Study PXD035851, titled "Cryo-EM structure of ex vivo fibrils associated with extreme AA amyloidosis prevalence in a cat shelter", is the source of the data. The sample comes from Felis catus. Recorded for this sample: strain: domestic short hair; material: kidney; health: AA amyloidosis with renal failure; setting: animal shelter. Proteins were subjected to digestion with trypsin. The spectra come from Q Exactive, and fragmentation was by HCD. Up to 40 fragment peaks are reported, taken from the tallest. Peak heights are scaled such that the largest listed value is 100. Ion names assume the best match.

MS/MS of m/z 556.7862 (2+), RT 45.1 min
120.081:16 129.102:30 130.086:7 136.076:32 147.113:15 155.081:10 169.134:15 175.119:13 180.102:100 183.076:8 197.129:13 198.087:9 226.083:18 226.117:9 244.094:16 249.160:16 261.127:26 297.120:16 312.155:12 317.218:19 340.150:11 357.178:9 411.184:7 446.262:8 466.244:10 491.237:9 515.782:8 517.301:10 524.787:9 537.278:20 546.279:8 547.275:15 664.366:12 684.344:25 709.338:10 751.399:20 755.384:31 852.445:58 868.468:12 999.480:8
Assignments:
y8	852.445
y1-18	129.102
b2	261.127
y7	751.399
y3	317.218
imm F	120.081
y1	147.113
b2-64	197.129
y6	664.366
y5	517.301
precursor-64^2	524.787
y9-18^2	491.237
y9	999.480
y4	446.262
y1-17	130.086
First choice: LM[Oxidation]TSFAEGLK [firm]
Formula: C49H81N11O16S; Error: -0.4 ppm; Explained intensity: 37%; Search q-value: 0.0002; Observed mass: 1111.558 Da